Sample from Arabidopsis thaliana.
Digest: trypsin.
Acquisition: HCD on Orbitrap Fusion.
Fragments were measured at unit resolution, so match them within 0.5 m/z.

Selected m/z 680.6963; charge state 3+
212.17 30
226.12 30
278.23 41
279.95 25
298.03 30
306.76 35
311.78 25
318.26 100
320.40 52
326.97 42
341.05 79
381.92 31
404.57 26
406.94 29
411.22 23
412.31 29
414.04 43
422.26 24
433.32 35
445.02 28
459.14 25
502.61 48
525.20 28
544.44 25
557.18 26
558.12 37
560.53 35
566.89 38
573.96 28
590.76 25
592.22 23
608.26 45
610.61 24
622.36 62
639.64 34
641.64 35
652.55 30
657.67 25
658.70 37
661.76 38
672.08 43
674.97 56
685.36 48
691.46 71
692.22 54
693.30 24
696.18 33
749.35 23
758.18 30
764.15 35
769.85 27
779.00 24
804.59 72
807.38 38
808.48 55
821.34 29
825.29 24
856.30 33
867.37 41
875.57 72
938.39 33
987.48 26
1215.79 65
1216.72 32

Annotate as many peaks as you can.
[(318.26, "y3"), (544.44, "y5"), (691.46, "y6"), (804.59, "y7"), (875.57, "y8"), (1215.79, "y11"), (608.26, "y11 2+"), (459.14, "b4"), (749.35, "b14 2+"), (808.48, "b8-NH3"), (674.97, "parent-H2O 3+"), (1216.72, "y11 isotope")]

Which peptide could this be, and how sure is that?
ESKNPTPAPNEALFLLNGK - 0.99